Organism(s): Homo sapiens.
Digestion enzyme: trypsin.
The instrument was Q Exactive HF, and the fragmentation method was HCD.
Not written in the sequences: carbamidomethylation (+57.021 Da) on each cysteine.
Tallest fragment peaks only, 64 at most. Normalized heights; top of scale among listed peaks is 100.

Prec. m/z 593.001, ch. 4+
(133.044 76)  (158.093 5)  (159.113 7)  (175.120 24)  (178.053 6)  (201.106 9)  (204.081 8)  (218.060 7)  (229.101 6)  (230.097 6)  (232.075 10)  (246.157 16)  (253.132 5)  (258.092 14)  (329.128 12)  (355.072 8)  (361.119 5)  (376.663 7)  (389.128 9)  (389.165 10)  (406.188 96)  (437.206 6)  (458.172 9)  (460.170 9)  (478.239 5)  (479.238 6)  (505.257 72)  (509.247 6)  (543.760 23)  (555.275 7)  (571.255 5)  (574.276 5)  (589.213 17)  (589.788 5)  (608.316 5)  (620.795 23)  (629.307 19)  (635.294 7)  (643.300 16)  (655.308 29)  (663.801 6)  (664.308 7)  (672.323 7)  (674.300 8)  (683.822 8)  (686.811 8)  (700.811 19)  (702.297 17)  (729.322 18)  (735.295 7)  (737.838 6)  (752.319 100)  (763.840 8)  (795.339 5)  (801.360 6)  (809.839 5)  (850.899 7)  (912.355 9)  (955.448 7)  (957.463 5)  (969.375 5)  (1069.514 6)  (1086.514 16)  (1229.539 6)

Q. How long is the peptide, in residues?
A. Length: 20 residues.

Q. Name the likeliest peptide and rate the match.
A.
- MPCAELVREPGCGCCSVCAR, probability 90%
- PMCAELVREPGCGCCSVCAR, probability 5%

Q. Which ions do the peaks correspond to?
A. 133.044 (C(cam) immonium) | 158.093 (y1-NH3) | 175.120 (y1) | 201.106 (a2) | 204.081 (internal CA-CO) | 218.060 (internal GC) | 229.101 (b2) | 230.097 (internal PC-CO) | 232.075 (internal CA) | 246.157 (y2) | 253.132 (y4++) | 258.092 (internal PC) | 329.128 (internal PCA) | 361.119 (internal CAE) | 376.663 (y6++) | 389.128 (b3) | 389.165 (y3-NH3) | 406.188 (y3) | 458.172 (internal PCAE) | 460.170 (b4) | 479.238 (b8++) | 505.257 (y4) | 543.760 (b9++) | 571.255 (internal PCAEL) | 574.276 (y5-H2O) | 589.213 (b5) | 620.795 (b11++) | 674.300 (a6) | 700.811 (b12++) | 702.297 (b6) | 729.322 (b13++) | 735.295 (y6-NH3) | 752.319 (y6) | 801.360 (b7) | 912.355 (y7) | 957.463 (b8) | 969.375 (y8) | 1086.514 (b9)

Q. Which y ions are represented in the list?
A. y1, y2, y3, y4, y6, y7 and y8.

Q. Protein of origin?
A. Insulin-like growth factor-binding protein 2 (IGFBP2, P18065), residues 73 to 92.